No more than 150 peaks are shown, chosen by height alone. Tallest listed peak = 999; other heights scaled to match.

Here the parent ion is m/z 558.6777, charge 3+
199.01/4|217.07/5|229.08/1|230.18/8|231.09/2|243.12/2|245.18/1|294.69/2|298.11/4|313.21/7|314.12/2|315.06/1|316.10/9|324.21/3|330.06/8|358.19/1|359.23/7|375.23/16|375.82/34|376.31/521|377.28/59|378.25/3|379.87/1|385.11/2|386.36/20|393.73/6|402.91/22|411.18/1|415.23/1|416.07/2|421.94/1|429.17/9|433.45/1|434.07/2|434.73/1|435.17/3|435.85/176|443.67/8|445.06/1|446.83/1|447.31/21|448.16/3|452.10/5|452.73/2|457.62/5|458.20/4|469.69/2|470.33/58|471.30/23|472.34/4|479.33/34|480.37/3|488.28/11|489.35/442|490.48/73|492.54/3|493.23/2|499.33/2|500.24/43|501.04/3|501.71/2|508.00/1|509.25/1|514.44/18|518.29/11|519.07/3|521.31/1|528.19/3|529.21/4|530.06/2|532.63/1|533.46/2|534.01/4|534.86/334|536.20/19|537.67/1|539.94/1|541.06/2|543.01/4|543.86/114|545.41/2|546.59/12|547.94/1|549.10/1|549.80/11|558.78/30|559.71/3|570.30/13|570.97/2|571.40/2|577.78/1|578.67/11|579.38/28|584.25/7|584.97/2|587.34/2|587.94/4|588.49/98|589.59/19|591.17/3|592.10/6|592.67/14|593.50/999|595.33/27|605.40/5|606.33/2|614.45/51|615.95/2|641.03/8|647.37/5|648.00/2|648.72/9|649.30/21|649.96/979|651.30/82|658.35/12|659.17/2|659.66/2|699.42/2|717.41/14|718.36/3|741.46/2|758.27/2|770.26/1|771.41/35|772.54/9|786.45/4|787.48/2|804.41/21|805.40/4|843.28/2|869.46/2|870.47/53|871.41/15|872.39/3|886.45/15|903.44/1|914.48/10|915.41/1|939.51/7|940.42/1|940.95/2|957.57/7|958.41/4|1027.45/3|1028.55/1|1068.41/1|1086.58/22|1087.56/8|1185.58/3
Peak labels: 376.31 y1 | 386.36 b5^2 | 402.91 y5^2 | 435.85 b6^2 | 470.33 b7-H2O^2 | 479.33 b7^2 | 489.35 y2 | 490.48 y2 13C | 534.86 b8-H2O^2 | 543.86 b8^2 | 588.49 y3 | 589.59 y3 13C | 593.50 b9^2 | 649.96 b10^2 | 771.41 b5 | 772.54 b5 13C | 804.41 y5 | 805.40 y5 13C | 870.47 b6 | 871.41 b6 13C | 1086.58 b8 | 1087.56 b8 13C
Ranked matches:
1. [TMT6plex]-EAVEIVSEVLK[TMT6plex] | 99%
PTMs: a TMT 6/10/11-plex tag on the N-terminus and a TMT 6/10/11-plex tag on K11
Molecular formula: C70[13C]8H134N14[15N]2O23
Monoisotopic mass: 1673.0017 Da
Error: +5.7 ppm
Matched intensity: 82%
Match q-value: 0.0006
Source protein: Phosphoglucomutase (pgm, P36938)
Protein positions: 534-544
Species: Escherichia coli
Neutral mass: 1673.011 Da
Stretches of unproven order: E1-I5

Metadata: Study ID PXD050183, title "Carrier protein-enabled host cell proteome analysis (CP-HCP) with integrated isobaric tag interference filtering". The sample originates from Escherichia coli. Sample details: strain: DH5-alpha; material: cell lysate digest; medium: LB broth. Peptides were generated by digestion with trypsin. Precursors were fragmented using CID; instrument: Orbitrap Fusion. Fragment m/z values are accurate only to about 0.5.